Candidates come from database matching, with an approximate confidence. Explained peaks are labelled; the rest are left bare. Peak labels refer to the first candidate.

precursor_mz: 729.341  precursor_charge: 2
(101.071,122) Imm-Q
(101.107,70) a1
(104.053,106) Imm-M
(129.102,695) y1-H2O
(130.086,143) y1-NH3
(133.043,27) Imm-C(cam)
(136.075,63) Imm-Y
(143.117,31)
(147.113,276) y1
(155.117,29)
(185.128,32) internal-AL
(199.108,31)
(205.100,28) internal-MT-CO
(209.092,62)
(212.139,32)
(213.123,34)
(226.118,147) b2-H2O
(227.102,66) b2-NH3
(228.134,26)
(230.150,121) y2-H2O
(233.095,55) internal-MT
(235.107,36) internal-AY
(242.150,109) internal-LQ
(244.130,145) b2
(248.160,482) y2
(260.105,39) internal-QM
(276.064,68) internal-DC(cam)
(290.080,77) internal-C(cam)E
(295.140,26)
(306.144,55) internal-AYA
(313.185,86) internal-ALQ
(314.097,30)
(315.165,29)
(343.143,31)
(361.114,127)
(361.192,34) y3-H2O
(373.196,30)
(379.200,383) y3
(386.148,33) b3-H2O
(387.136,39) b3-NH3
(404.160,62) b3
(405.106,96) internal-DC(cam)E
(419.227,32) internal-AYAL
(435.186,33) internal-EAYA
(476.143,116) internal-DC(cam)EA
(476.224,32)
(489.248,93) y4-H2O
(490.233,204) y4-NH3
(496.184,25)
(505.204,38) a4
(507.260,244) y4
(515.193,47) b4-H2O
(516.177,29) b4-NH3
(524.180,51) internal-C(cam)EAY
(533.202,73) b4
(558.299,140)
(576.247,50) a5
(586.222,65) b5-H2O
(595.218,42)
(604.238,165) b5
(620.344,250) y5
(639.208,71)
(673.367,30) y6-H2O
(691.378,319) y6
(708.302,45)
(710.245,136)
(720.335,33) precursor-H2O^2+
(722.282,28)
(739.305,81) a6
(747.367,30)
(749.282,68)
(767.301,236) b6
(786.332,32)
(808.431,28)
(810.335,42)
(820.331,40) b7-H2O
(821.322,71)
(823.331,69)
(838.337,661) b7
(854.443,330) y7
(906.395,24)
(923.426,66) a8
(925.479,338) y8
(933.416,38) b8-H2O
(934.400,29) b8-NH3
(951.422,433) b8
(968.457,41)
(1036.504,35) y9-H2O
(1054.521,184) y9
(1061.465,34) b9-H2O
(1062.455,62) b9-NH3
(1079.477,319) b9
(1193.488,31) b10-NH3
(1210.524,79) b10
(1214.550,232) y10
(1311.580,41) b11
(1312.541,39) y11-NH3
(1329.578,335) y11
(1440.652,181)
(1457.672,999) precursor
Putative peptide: KDC(cam)EAYALQMTK [high]
Elemental formula: C61H100N16O21S2; Intensity explained: 86%; Backbone bonds with an ion: 11 of 11; Observed mass: 1456.667 Da; Residues whose order the peaks leave open: none

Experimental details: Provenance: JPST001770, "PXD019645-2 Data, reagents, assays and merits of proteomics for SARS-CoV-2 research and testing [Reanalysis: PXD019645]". Proteolysis was carried out with trypsin. Acquired on Orbitrap Fusion Lumos.